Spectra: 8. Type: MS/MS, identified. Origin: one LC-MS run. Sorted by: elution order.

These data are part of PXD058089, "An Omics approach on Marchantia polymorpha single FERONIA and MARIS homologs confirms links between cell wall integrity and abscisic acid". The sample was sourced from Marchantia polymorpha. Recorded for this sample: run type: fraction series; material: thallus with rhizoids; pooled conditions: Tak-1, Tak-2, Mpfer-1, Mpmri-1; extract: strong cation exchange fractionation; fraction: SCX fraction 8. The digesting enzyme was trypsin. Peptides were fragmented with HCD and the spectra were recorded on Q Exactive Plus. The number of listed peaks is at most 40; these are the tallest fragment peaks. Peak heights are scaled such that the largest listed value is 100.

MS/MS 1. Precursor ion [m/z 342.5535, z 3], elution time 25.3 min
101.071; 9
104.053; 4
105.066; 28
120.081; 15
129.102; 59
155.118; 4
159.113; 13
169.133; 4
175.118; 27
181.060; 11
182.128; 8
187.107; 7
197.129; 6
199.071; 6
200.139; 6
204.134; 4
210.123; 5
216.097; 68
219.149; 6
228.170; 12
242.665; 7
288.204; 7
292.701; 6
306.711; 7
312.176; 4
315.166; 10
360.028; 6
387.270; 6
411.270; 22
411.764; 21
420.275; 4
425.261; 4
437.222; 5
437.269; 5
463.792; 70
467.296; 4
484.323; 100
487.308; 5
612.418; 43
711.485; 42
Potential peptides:
1. VSQVKPVIR (confidence 0.99)
Molecular formula: C46H84N14O12; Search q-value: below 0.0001; Observed mass: 1024.639 Da
Fragment matches:
* 101.071 = imm Q
* 159.113 = a2
* 169.133 = internal PV-CO
* 175.118 = y1
* 187.107 = b2
* 197.129 = internal PV
* 216.097 = internal SQ
* 228.170 = internal VK
* 242.665 = y4^2
* 288.204 = y2
* 306.711 = y5^2
* 315.166 = b3
* 387.270 = y3
* 411.764 = y7-NH3^2
* 420.275 = y7^2
* 463.792 = y8^2
* 467.296 = y4-NH3
* 484.323 = y4
* 612.418 = y5
* 711.485 = y6

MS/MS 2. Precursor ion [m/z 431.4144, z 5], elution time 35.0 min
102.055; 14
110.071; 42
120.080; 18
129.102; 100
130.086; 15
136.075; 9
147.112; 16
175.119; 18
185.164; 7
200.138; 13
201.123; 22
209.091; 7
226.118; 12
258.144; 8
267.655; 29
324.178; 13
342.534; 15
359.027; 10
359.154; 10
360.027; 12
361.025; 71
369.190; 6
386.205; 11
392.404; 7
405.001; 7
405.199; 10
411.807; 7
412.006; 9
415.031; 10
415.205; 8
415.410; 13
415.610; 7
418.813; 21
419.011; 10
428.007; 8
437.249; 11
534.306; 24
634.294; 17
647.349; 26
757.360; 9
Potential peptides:
1. DKDLEHM(ox)ENHLKPFQQK (confidence 0.90)
Molecular formula: C93H145N27O30S; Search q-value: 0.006; Observed mass: 2152.036 Da
Fragment matches:
* 102.055 = imm E
* 110.071 = imm H
* 120.080 = imm F
* 129.102 = y1-H2O
* 130.086 = y1-NH3
* 147.112 = y1
* 226.118 = b2-H2O
* 258.144 = y2-NH3
* 324.178 = y5^2
* 342.534 = y8^3
* 359.154 = b3
* 386.205 = y3-NH3
* 428.007 = parent-NH3^5
* 647.349 = y5

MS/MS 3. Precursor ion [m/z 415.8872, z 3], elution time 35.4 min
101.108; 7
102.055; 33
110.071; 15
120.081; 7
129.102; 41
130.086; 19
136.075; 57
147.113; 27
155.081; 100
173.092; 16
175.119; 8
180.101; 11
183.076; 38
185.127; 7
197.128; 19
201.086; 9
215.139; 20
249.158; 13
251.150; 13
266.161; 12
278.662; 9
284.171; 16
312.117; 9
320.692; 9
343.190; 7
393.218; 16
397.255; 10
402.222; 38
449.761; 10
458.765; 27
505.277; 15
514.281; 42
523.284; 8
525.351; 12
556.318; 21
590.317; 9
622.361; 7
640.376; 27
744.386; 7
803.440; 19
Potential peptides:
1. EAELYDKLHK (confidence 0.99)
Molecular formula: C56H88N14O18; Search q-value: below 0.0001; Observed mass: 1244.640 Da
Fragment matches:
* 101.108 = imm K
* 102.055 = a1
* 110.071 = imm H
* 129.102 = y1-H2O
* 130.086 = y1-NH3
* 136.075 = imm Y
* 147.113 = y1
* 173.092 = a2
* 183.076 = b2-H2O
* 201.086 = b2
* 251.150 = internal LH
* 266.161 = y2-H2O
* 284.171 = y2
* 312.117 = b3-H2O
* 320.692 = y5^2
* 393.218 = y6-H2O^2
* 397.255 = y3
* 402.222 = y6^2
* 449.761 = y7-H2O^2
* 458.765 = y7^2
* 514.281 = y8-H2O^2
* 523.284 = y8^2
* 525.351 = y4
* 622.361 = y5-H2O
* 640.376 = y5
* 803.440 = y6

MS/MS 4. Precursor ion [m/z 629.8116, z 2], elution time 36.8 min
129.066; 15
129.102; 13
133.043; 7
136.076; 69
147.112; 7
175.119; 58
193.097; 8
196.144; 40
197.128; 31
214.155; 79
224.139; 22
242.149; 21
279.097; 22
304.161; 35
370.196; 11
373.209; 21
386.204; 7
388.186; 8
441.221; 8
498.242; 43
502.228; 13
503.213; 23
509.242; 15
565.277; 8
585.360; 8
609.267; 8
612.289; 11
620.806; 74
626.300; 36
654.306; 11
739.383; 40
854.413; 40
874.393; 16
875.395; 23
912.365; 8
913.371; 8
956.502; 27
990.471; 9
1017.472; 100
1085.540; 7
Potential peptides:
1. QIYDLQGHER (confidence 0.99)
Molecular formula: C54H83N17O18; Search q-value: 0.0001; Observed mass: 1257.609 Da
Fragment matches:
* 136.076 = imm Y
* 175.119 = y1
* 214.155 = a2
* 224.139 = b2-H2O
* 242.149 = b2
* 279.097 = internal YD
* 304.161 = y2
* 370.196 = y6^2
* 388.186 = b3-NH3
* 441.221 = y3
* 498.242 = y4
* 502.228 = b4-H2O
* 503.213 = b4-NH3
* 509.242 = y8^2
* 609.267 = y5-NH3
* 620.806 = parent-H2O^2
* 626.300 = y5
* 739.383 = y6
* 854.413 = y7
* 1017.472 = y8

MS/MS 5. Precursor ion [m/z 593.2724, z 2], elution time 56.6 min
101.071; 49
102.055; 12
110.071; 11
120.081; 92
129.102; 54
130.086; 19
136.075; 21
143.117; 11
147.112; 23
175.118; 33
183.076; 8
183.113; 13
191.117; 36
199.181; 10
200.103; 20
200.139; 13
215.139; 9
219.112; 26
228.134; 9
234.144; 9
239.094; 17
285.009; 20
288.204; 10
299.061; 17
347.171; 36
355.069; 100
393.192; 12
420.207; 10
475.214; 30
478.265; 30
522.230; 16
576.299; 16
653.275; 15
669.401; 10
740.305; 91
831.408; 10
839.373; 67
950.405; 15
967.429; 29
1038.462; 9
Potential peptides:
1. FAQVSMEMSR (confidence 0.99)
Molecular formula: C49H80N14O16S2; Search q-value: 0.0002; Observed mass: 1184.530 Da
Fragment matches:
* 101.071 = imm Q
* 102.055 = imm E
* 120.081 = imm F
* 175.118 = y1
* 191.117 = a2
* 200.103 = internal AQ
* 200.139 = internal QV-CO
* 219.112 = b2
* 228.134 = internal QV
* 347.171 = b3
* 393.192 = y3
* 475.214 = y8-H2O^2
* 522.230 = y4
* 653.275 = y5
* 740.305 = y6
* 839.373 = y7
* 950.405 = y8-NH3
* 967.429 = y8
* 1038.462 = y9

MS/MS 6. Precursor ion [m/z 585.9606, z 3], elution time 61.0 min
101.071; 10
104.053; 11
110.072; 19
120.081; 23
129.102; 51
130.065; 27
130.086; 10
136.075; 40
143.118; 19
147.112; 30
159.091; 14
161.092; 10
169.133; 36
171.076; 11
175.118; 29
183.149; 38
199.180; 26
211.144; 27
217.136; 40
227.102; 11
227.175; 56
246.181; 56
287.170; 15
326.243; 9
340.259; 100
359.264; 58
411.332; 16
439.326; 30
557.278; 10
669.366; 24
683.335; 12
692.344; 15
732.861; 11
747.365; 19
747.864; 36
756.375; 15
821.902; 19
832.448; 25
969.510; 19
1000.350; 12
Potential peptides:
1. IMQEADVHTSNLLER (confidence 0.90)
Molecular formula: C73H122N22O26S; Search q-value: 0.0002; Observed mass: 1754.860 Da
Fragment matches:
* 101.071 = imm Q
* 104.053 = imm M
* 110.072 = imm H
* 175.118 = y1
* 217.136 = a2
* 683.335 = y12-H2O^2
* 692.344 = y12^2
* 747.365 = y13-H2O^2
* 747.864 = y13-NH3^2
* 756.375 = y13^2
* 821.902 = y14^2
* 832.448 = y7
* 969.510 = y8

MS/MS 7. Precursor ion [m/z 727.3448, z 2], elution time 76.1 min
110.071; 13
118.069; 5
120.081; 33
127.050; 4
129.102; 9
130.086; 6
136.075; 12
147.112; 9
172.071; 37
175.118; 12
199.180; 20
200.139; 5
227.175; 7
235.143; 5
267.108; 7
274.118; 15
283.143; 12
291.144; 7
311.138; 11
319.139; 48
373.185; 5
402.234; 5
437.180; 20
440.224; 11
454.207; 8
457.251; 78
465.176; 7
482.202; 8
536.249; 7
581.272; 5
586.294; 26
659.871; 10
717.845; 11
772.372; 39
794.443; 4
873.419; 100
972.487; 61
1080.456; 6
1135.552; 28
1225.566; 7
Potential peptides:
1. GNFYVTWEPGQR (confidence 0.99)
Molecular formula: C67H92N18O19; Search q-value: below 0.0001; Observed mass: 1452.675 Da
Fragment matches:
* 120.081 = imm F
* 136.075 = imm Y
* 172.071 = b2
* 175.118 = y1
* 283.143 = internal FY-CO
* 291.144 = a3
* 311.138 = internal FY
* 319.139 = b3
* 440.224 = y4-NH3
* 454.207 = a4
* 457.251 = y4
* 465.176 = b4-NH3
* 482.202 = b4
* 581.272 = b5
* 586.294 = y5
* 772.372 = y6
* 873.419 = y7
* 972.487 = y8
* 1135.552 = y9

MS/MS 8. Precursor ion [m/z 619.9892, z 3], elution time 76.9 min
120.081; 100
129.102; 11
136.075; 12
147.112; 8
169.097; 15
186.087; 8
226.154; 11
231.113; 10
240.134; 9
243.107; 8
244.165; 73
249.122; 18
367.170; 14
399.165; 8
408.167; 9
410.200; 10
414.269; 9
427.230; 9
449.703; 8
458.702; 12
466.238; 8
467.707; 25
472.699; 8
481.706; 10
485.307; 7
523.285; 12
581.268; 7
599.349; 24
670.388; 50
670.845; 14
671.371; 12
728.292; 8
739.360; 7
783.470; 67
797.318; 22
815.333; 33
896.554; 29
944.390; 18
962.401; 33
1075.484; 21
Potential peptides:
1. TQHVDM(ox)SFILANAGLPK (confidence 0.99)
Molecular formula: C82H132N22O25S; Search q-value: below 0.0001; Observed mass: 1856.946 Da
Fragment matches:
* 120.081 = imm F
* 129.102 = y1-H2O
* 147.112 = y1
* 186.087 = internal AN
* 226.154 = y2-H2O
* 243.107 = internal NAG
* 244.165 = y2
* 367.170 = b3
* 399.165 = b7-H2O^2
* 408.167 = b7^2
* 414.269 = y4
* 466.238 = b4
* 472.699 = b8-H2O^2
* 481.706 = b8^2
* 485.307 = y5
* 581.268 = b5
* 599.349 = y6
* 670.388 = y7
* 783.470 = y8
* 797.318 = b7-H2O
* 815.333 = b7
* 896.554 = y9
* 944.390 = b8-H2O
* 962.401 = b8
* 1075.484 = b9